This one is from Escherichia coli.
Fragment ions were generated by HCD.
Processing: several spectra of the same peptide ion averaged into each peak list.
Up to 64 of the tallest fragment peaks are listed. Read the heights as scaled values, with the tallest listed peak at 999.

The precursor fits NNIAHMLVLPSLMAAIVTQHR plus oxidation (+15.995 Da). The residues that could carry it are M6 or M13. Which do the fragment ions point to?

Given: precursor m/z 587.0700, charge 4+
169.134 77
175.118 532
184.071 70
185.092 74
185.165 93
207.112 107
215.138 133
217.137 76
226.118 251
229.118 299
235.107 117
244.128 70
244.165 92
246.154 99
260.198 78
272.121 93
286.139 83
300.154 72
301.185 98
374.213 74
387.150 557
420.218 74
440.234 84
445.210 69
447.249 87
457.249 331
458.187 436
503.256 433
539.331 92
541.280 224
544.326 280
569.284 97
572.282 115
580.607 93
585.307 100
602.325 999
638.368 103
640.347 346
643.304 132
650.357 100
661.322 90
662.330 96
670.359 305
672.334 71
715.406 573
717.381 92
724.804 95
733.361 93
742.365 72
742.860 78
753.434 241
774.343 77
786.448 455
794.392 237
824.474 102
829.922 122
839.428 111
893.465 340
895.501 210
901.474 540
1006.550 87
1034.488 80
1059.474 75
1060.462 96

M13 is the modified position, so the peptide reads NNIAHMLVLPSLM[+15.9949]AAIVTQHR. Supporting ion data: y_12²⁺ at 670.359, b_7 at 794.392 and b_8 at 893.465. Fit: M13, not M6.

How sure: 99%
What each peak is: 175.12 = y_1; 440.23 = y_3; 445.21 = PSLM[+15.9949] internal; 541.28 = y_4; 638.37 = y_12-CH4SO²⁺; 640.35 = y_5; 670.36 = y_12²⁺; 753.43 = y_6; 794.39 = b_7; 824.47 = y_7; 893.47 = b_8; 895.50 = y_8; 1006.55 = b_9